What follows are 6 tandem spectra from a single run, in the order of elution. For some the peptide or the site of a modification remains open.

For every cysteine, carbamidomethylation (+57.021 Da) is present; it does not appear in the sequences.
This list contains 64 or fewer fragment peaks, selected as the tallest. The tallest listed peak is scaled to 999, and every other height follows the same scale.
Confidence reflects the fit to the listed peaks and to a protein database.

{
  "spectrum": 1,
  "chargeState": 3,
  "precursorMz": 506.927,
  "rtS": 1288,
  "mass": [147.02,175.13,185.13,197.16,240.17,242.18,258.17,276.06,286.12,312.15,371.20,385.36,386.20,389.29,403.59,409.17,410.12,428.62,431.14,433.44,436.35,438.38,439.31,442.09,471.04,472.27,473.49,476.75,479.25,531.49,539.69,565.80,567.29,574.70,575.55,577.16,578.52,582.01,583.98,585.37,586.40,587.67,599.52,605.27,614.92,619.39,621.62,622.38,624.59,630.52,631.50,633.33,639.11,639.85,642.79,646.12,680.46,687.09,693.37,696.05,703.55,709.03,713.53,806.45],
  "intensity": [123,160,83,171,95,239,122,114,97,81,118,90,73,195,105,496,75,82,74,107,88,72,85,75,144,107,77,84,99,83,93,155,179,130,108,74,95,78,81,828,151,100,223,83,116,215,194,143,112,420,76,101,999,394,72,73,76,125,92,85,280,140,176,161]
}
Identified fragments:
ion	m/z
y1 +K	147.02
y2 +E	276.06
y3 +L	389.29
y5 +PV	585.37
y6 +K	713.53
y10^2	639.11
y11^2 +K	703.55
b2 +LK	242.18
b6^2	403.59
b11^2	687.09
y2-H2O	258.17
y10-H2O^2	630.52
b3 or y3-H2O	371.20
b9^2 or y9-H2O^2	565.80
y5+i	586.40
Ranking: {"LKECCDKPVLEK": "near certain"}
Elemental formula: C64H111N17O21S2
Residues the ladder does not order: E3-D6, P8-V9

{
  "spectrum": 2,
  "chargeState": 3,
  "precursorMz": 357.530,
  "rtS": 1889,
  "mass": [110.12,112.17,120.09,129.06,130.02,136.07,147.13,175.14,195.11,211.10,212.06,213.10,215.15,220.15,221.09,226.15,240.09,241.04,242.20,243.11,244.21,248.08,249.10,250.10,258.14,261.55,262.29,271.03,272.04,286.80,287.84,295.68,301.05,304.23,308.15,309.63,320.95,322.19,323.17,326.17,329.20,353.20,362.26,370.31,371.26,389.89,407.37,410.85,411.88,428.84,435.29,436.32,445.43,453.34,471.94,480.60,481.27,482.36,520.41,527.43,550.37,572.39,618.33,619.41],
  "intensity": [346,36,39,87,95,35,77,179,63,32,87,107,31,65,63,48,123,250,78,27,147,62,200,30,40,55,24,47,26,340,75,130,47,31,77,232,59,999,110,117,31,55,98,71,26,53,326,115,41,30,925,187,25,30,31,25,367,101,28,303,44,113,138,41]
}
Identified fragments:
ion	m/z
y1 +R	175.14
y2 +F	322.19
y3 +L	435.29
y4 +H	572.39
y4^2	286.80
y6^2 +IQ	407.37
b2 +QE	258.14
b2-H2O	240.09
b3-H2O	353.20
b5-H2O	618.33
b2-NH3 or b4-H2O^2	241.04
imm H	110.12
imm F	120.09
y3+i	436.32
b5-H2O+i	619.41
Ranking: {"QEIQHLFR": "near certain"}
Elemental formula: C48H75N15O13
Residues the ladder does not order: Q1-E2, I3-Q4

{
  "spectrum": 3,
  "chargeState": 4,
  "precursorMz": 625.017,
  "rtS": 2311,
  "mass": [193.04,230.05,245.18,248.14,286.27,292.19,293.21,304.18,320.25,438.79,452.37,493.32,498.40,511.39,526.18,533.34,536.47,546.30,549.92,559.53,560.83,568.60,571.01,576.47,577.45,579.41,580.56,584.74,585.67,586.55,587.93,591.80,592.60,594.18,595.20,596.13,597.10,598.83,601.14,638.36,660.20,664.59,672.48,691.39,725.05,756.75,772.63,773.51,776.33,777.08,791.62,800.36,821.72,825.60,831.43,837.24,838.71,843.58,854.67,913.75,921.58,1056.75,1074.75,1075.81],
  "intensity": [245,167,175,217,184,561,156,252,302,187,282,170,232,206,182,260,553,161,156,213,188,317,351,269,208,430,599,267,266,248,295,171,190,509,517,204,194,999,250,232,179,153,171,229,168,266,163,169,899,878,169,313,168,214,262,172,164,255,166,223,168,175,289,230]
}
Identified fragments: none made
Ranking: unidentified

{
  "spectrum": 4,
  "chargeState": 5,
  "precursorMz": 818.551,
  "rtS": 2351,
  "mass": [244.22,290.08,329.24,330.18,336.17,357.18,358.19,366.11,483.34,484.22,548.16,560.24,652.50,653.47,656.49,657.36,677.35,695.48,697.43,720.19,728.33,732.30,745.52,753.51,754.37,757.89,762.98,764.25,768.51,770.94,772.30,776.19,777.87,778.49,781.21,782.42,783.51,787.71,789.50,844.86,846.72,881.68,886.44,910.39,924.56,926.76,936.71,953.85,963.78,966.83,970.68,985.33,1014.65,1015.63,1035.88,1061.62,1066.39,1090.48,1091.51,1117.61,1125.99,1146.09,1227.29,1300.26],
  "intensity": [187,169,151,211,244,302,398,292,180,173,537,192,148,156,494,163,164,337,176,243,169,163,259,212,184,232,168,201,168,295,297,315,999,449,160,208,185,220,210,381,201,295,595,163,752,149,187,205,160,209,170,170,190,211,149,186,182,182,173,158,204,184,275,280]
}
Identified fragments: none made
Ranking: no reliable match

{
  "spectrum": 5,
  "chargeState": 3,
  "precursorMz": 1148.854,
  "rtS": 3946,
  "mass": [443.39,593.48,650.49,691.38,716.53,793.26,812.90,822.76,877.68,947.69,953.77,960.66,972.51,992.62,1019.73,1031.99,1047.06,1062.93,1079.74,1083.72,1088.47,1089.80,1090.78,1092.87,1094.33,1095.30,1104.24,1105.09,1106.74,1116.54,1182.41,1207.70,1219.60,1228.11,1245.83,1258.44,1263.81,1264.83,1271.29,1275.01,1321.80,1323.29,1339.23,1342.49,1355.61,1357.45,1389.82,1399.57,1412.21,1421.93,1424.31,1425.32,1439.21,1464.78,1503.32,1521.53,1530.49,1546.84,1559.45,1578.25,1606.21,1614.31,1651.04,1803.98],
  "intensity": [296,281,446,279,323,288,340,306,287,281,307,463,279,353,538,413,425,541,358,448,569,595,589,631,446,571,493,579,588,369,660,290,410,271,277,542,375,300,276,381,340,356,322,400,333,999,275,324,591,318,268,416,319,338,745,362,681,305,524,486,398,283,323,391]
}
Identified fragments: none made
Ranking: unidentified

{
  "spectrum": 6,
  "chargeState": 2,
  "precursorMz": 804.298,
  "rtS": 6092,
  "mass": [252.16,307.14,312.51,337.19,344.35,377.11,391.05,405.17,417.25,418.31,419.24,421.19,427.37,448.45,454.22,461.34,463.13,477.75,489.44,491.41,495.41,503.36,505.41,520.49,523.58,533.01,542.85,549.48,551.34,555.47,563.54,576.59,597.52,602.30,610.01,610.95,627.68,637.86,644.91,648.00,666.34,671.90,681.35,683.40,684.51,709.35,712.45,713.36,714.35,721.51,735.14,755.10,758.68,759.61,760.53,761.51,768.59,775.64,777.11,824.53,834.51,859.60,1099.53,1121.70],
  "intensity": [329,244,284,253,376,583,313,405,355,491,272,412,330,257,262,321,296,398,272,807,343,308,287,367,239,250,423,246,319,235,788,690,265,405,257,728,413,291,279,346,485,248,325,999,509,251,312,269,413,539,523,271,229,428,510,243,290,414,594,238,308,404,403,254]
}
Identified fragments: none made
Ranking: not identified

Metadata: The analysed material came from Ovis aries. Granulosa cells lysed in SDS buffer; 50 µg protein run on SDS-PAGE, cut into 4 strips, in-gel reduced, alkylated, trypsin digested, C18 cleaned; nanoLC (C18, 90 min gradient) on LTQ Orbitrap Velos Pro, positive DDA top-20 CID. Conditions of this sample: strain: Ile-de-France; material: granulosa cells from preovulatory follicles; fraction: gel band 2. The digestion used trypsin. The mass spectrometer was LTQ Orbitrap Velos. MS2 resolution: low (0.5 m/z tolerance).